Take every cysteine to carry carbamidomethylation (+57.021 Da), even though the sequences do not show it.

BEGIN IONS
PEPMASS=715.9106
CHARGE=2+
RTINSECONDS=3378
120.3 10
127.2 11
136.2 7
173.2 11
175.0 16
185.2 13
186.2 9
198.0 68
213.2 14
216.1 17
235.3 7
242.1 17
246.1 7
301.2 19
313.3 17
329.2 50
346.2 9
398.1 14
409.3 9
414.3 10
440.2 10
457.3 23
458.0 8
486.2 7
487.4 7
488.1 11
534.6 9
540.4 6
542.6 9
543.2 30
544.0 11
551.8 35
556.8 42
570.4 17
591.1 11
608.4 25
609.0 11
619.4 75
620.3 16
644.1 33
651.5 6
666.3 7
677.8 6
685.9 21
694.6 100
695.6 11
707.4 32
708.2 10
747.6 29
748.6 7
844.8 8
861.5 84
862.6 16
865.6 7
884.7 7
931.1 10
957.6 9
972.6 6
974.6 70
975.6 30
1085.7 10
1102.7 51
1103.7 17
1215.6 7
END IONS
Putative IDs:
1. (carb)-TALQLNKPIYAR [90%]
Molecular formula: C64H107N19O18
Calculated monoisotopic mass: 1429.8041 Da
Mass error: +1.7 ppm
Matched intensity: 55%
Assignments: y7 = 861.5; y5 = 619.4; y8 = 974.6; y9 = 1102.7; b3 = 329.2; y9²⁺ = 551.8; y11²⁺ = 644.1; y8+i = 975.6; y6 = 747.6; y10²⁺ = 608.4; b4 = 457.3; a3 = 301.2; b5 = 570.4; b2 = 216.1; y9+i = 1103.7; y5+i = 620.3; y7+i = 862.6; y1 = 175.0; y8²⁺ = 488.1; y9-NH3 = 1085.7; b4-NH3 = 440.2; y8-NH3 = 957.6; y3 = 409.3; b6-H2O = 666.3; y10 = 1215.6; Imm-Y = 136.2; y2 = 246.1; y6+i = 748.6

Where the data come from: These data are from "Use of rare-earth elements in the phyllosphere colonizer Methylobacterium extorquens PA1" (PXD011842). The sample originates from Methylorubrum extorquens PA1. Experimental condition: strain: PA1; material: bacterial cells. The proteins had been digested by trypsin. Recorded with HCD fragmentation (instrument: Orbitrap Fusion). Low-resolution MS/MS; allow 0.5 m/z on fragment masses.